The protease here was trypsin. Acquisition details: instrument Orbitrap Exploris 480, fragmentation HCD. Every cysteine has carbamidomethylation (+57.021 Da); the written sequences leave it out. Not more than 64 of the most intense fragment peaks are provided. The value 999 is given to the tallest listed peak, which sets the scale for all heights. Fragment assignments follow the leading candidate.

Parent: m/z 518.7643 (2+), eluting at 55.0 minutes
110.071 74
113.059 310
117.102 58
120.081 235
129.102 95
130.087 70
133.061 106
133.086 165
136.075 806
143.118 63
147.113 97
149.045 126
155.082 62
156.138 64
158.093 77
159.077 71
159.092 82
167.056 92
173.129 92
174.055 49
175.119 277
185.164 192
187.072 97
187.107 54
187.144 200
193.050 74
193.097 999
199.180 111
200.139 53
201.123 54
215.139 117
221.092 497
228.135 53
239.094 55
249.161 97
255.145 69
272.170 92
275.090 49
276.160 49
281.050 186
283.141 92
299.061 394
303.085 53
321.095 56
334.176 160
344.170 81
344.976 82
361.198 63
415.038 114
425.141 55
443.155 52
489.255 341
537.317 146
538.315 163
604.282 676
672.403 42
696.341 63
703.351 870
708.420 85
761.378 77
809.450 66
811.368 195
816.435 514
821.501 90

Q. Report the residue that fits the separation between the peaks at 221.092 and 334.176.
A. The gap amounts to 113.084; the matching residue is leucine or isoleucine (L/I) at residue mass 113.084.

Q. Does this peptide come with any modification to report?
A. No reportable modification.

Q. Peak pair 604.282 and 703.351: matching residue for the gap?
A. gap=99.069; residue=valine (V); residue mass=99.068

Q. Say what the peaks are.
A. y1 +R at 175.119 | y2 +W at 361.198 | y3 +Q at 489.255 | y4 +D at 604.282 | y5 +V at 703.351 | y6 +L at 816.435 | b2 +GY at 221.092 | b3 +L at 334.176 | y1-NH3 at 158.093 | y2-NH3 at 344.170 | a2 at 193.097 | imm. Y at 136.075 | imm. W at 159.092

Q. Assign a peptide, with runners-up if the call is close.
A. GYLVDQWR
Confidence in the match: high, 99%

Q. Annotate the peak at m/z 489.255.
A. The m/z 489.255 peak is y3, meaning the last 3 residues (QWR), charge 1+.